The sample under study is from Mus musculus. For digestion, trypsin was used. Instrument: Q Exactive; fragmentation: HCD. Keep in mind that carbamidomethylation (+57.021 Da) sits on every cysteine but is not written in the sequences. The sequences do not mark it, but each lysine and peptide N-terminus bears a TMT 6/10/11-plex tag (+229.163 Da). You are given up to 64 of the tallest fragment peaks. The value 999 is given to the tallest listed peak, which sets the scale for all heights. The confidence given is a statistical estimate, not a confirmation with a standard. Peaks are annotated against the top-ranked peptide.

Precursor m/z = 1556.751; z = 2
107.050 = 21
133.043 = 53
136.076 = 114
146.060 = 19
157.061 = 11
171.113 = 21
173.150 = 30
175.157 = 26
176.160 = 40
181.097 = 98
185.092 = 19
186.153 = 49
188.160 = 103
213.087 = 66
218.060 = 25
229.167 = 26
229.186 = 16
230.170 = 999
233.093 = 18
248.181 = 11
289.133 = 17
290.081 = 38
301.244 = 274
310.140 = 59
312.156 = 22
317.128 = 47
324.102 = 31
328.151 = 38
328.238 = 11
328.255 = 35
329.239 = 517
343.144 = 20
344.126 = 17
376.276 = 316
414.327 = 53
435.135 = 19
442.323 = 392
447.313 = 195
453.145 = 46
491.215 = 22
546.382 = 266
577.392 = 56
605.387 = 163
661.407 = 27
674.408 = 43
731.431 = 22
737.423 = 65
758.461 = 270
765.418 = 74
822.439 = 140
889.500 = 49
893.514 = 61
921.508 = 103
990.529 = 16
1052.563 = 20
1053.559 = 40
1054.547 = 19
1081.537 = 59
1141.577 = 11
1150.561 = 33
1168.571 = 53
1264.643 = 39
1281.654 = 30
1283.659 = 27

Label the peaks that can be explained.
immonium C(cam) at 133.04 | immonium Y at 136.08 | internal-VA at 171.11 | internal-PD-CO at 185.09 | internal-PD at 213.09 | internal-CG at 218.06 | intact tag at 230.17 | internal-CE at 290.08 | a1 at 301.24 | internal-PTE-H2O at 310.14 | internal-PDV at 312.16 | internal-CGV at 317.13 | internal-YC at 324.10 | internal-PTE at 328.15 | b1 at 329.24 | internal-MPD at 344.13 | y1 at 376.28 | a2 at 414.33 | internal-EYC-H2O at 435.14 | b2 at 442.32 | y2 at 447.31 | internal-EYC at 453.15 | internal-PTEY at 491.22 | y3 at 546.38 | a3 at 577.39 | b3 at 605.39 | y4 at 661.41 | a4 at 737.42 | y5 at 758.46 | b4 at 765.42 | b5 at 822.44 | y6 at 889.50 | a6 at 893.51 | b6 at 921.51 | y7 at 1052.56 | b7 at 1081.54 | b8-H2O at 1150.56 | b8 at 1168.57 | b9 at 1281.65

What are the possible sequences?
1) VLYCGVCSLPTEYCEYMPDVAK 99%